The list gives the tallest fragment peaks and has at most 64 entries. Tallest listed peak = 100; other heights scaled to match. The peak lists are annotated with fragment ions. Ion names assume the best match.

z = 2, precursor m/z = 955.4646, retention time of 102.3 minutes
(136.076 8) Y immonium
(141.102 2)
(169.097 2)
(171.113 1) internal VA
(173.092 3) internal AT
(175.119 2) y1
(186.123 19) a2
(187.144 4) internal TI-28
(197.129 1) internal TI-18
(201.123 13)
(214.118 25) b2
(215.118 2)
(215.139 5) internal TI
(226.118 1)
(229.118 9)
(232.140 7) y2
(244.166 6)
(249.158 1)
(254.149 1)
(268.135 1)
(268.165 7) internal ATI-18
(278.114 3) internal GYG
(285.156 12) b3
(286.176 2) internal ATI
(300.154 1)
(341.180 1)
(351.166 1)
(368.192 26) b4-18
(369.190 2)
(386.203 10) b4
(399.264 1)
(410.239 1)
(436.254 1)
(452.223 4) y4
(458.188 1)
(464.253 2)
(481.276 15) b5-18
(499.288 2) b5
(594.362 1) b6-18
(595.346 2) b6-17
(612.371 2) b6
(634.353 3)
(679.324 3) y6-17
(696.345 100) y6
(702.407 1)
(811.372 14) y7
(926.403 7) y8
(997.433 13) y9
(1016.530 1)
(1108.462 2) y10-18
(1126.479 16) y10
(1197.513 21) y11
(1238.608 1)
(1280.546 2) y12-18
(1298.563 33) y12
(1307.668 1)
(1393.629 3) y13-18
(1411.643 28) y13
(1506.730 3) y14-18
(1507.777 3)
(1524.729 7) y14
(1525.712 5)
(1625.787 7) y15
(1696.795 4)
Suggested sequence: NVATILTAEADDPFGYGR, 99%
PTMs: none; Theoretical neutral mass: 1908.9218 Da; Error: -3.7 ppm; Matched intensity: 86%; Bonds covered: 14 of 17; Protein: Bifunctional protein GlmU (glmU, Q8DSX2); Taxon: Streptococcus mutans; Measured neutral mass: 1908.915 Da

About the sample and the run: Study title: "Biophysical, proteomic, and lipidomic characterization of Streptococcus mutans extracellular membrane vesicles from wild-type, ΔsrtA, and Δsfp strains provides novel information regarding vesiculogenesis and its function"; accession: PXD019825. Organism: Streptococcus mutans serotype C. Digest: trypsin. Instrument | Q Exactive HF.